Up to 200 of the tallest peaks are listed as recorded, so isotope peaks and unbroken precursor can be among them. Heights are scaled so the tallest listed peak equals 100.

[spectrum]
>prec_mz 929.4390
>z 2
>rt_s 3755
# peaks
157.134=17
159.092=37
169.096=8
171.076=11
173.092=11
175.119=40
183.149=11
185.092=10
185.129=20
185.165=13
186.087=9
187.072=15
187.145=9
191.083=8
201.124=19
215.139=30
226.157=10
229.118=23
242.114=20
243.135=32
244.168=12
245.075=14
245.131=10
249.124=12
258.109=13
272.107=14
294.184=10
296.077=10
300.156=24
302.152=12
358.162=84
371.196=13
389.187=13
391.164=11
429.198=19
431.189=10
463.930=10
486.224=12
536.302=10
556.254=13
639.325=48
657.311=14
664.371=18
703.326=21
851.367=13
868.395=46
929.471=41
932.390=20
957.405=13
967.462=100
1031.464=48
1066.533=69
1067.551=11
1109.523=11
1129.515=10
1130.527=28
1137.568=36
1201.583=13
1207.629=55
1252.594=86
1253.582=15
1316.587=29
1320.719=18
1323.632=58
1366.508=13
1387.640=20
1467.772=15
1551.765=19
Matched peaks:
y1 175.119
y4 556.254
y5 703.326
y7 932.390
y8 1031.464
y9 1130.527
y10 1201.583
y11 1316.587
y12 1387.640
b2 243.135
b3 358.162
b6 657.311
y5-CH4SO 639.325
y7-CH4SO 868.395
y8-CH4SO 967.462
y9-CH4SO 1066.533
y10-CH4SO 1137.568
y11-CH4SO 1252.594
y12-CH4SO 1323.632
a2 215.139
internal ADA 258.109
internal DLA 300.156
internal LADA 371.196
internal EDLA 429.198
Interpretation: LEDLADAVVNDFAYM[Oxidation]R
ID confidence: confident
Close rivals: none found
Monoisotopic mass: 1856.8615 Da
Share of listed intensity explained: 58%
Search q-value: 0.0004
Observed mass: 1856.863 Da

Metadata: The sample: organism: Pseudodiploria strigosa; material: coral nubbin (tissue with skeleton). The peptides result from digestion with trypsin. The mass spectrometer used for acquisition was Orbitrap Fusion Lumos.